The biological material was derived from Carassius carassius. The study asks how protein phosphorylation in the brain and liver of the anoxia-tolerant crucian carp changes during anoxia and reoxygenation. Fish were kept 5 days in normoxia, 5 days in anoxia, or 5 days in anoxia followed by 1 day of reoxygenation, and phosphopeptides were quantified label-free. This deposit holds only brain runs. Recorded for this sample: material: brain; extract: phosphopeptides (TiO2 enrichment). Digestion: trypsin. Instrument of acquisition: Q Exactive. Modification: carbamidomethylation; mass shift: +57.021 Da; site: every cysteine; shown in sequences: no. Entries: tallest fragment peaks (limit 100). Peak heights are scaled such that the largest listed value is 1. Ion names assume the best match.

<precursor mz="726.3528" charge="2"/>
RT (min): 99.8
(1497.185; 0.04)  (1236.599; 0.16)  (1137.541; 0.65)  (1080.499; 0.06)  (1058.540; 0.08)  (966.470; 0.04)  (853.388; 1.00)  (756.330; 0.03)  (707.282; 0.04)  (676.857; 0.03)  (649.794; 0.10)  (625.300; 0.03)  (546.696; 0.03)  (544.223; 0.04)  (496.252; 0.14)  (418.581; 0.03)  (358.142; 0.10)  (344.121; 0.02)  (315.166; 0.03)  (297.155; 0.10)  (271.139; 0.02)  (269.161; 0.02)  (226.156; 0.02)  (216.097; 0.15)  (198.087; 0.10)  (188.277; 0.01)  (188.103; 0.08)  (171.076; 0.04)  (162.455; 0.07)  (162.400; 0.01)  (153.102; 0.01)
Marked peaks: 496.252 is y3 +WYK, 625.300 is y4 +E, 756.330 is y5 +M, 853.388 is y6 +P, 966.470 is y7 +I, 1080.499 is y8 +N, 1137.541 is y9 +G, 1236.599 is y10 +V, 216.097 is b2 +NT, 315.166 is b3 +V, 198.087 is b2-H2O, 297.155 is b3-H2O, 188.103 is a2, 271.139 is int VGN, 358.142 is int PME, 544.223 is int PMEW, 707.282 is int PMEWY
Candidate: NTVGNIPMEWYK - 99%
Modified residues: none
Precursor error: -0.3 ppm
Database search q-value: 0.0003
Neutral mass: 1450.691 Da